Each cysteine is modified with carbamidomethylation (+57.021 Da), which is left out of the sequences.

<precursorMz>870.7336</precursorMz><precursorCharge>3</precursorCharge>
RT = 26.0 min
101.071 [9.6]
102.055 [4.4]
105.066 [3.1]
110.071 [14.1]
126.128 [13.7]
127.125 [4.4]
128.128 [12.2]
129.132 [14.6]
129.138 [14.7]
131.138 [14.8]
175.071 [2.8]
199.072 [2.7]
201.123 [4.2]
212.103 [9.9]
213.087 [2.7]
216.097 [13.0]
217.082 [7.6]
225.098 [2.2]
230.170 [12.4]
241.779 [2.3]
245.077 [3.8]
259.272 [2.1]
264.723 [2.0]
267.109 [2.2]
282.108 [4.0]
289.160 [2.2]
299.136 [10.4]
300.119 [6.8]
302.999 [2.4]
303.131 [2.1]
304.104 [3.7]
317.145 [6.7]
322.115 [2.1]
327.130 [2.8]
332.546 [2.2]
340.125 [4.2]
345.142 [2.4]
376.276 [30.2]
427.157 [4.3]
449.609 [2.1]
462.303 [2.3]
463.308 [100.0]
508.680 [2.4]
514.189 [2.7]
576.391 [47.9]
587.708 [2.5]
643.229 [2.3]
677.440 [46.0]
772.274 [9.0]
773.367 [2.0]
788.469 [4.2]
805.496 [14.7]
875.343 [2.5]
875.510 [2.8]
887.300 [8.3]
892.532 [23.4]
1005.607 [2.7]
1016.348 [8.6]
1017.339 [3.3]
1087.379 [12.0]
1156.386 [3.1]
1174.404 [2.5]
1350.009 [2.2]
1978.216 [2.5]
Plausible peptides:
* DSHSSEEDEASSQTDLSQTISKKT | good
Theoretical neutral mass: 2609.1576 Da
Explained intensity: 17%
Cleavages seen: 10 of 23
Protein: Torsin-1A-interacting protein 1 (TOR1AIP1, Q5JTV8)
Measured neutral mass: 2609.179 Da
Ion assignments:
101.071 [9.6] imm. Q
102.055 [4.4] y(1)-H2O
105.066 [3.1] ?
110.071 [14.1] imm. H
126.128 [13.7] ?
127.125 [4.4] ?
128.128 [12.2] ?
129.132 [14.6] ?
129.138 [14.7] ?
131.138 [14.8] ?
175.071 [2.8] a(2)
199.072 [2.7] ?
201.123 [4.2] ?
212.103 [9.9] ?
213.087 [2.7] ?
216.097 [13.0] ?
217.082 [7.6] ?
225.098 [2.2] ?
230.170 [12.4] ?
241.779 [2.3] ?
245.077 [3.8] ?
259.272 [2.1] ?
264.723 [2.0] ?
267.109 [2.2] ?
282.108 [4.0] ?
289.160 [2.2] ?
299.136 [10.4] ?
300.119 [6.8] ?
302.999 [2.4] ?
303.131 [2.1] ?
304.104 [3.7] ?
317.145 [6.7] ?
322.115 [2.1] b(6)^2
327.130 [2.8] ?
332.546 [2.2] ?
340.125 [4.2] b(3)
345.142 [2.4] ?
376.276 [30.2] ?
427.157 [4.3] b(4)
449.609 [2.1] ?
462.303 [2.3] ?
463.308 [100.0] ?
508.680 [2.4] b(9)^2
514.189 [2.7] b(5)
576.391 [47.9] ?
587.708 [2.5] b(11)^2
643.229 [2.3] b(6)
677.440 [46.0] ?
772.274 [9.0] b(7)
773.367 [2.0] ?
788.469 [4.2] ?
805.496 [14.7] ?
875.343 [2.5] ?
875.510 [2.8] ?
887.300 [8.3] b(8)
892.532 [23.4] ?
1005.607 [2.7] y(9)
1016.348 [8.6] b(9)
1017.339 [3.3] ?
1087.379 [12.0] b(10)
1156.386 [3.1] b(11)-H2O
1174.404 [2.5] b(11)
1350.009 [2.2] ?
1978.216 [2.5] ?

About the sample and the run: Origin (species): Homo sapiens. Experimental condition: strain: U1810; material: lung cancer cell line cells; time: 32 h after transfection; method: TMT-10plex, HiRIEF, Q Exactive. Fragmentation = HCD.